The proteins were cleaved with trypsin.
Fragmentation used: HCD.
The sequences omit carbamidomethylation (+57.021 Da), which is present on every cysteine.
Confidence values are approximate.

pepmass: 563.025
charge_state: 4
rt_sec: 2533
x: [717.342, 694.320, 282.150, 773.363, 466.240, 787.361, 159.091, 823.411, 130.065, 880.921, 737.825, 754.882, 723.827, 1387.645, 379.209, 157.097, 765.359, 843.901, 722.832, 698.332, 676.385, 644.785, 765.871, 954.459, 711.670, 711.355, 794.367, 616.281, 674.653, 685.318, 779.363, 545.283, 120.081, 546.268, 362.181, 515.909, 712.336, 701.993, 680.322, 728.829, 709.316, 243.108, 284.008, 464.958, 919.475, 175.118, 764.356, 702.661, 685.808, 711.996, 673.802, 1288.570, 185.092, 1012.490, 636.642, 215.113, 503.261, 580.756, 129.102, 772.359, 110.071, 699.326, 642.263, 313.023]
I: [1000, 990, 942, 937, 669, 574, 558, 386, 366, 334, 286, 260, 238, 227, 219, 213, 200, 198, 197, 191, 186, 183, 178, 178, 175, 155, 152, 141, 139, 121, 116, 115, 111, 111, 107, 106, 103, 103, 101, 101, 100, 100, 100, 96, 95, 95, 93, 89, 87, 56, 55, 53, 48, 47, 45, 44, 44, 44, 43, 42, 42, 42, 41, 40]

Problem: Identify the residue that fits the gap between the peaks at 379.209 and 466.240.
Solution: A gap of 87.031 fits serine (S), residue mass 87.032.

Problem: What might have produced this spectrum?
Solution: VGANFDHSSRTSAGWLPSFGR 99%

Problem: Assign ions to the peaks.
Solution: 175.118 y(1), 379.209 y(3), 466.240 y(4), 282.150 y(5)²⁺, 919.475 y(8), 754.882 y(14)²⁺, 823.411 y(15)²⁺, 880.921 y(16)²⁺, 954.459 y(17)²⁺, 636.642 y(17)³⁺, 674.653 y(18)³⁺, 698.332 y(19)³⁺, 717.342 y(20)³⁺, 157.097 b(2), 1387.645 b(14), 694.320 b(14)²⁺, 787.361 b(15)²⁺, 843.901 b(16)²⁺, 215.113 y(2)-NH3, 362.181 y(3)-NH3, 545.283 y(5)-H2O, 546.268 y(5)-NH3, 685.318 b(14)-H2O²⁺, 685.808 b(14)-NH3²⁺, 129.102 a(2), 185.092 int(PS), 243.108 int(GAN), 110.071 imm H, 120.081 imm F, 159.091 imm W